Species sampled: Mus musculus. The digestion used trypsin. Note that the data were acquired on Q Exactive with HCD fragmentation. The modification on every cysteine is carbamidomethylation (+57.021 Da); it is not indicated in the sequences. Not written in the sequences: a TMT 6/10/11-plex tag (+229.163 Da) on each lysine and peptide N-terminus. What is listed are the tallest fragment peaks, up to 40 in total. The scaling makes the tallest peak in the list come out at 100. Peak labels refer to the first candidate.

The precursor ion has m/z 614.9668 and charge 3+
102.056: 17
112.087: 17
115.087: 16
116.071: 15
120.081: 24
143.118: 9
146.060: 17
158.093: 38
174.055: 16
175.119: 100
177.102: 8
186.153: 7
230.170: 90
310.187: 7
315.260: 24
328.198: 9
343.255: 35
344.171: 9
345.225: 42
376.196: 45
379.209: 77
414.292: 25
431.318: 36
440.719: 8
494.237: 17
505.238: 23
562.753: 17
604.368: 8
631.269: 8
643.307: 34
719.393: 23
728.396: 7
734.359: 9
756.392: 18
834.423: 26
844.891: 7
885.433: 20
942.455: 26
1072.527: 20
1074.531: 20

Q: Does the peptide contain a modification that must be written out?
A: Affirmative: oxidation to kynurenine on W3.

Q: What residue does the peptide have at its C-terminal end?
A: Arginine [R].

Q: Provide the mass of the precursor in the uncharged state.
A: Using (m/z − 1.00728) × 3, the mass is 1841.879 Da.

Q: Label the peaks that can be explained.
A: 175.119 = y1, 230.170 = whole tag, 379.209 = y3, 376.196 = y6++, 158.093 = y1-NH3, 343.255 = b1, 834.423 = b5, 414.292 = b2, 315.260 = a1, 120.081 = immonium F, 505.238 = y8++, 719.393 = b4, 112.087 = immonium R-NH3, 494.237 = y4, 102.056 = immonium E, 562.753 = y9++, 734.359 = y6-NH3, 440.719 = y7++, 604.368 = b3

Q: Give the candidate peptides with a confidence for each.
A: IAW(kyn)DDEETRDGFR
Estimated confidence: high

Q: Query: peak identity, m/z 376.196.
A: Peak at m/z 376.196, assigned y6++: the last 6 residues (TRDGFR), charge 2+.

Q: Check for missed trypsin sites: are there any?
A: 1 left uncut: after R9.

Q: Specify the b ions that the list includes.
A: b1, b2, b3, b4 and b5.

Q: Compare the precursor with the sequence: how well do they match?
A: With a calculated m/z of 614.9655, the error comes to +2.1 ppm.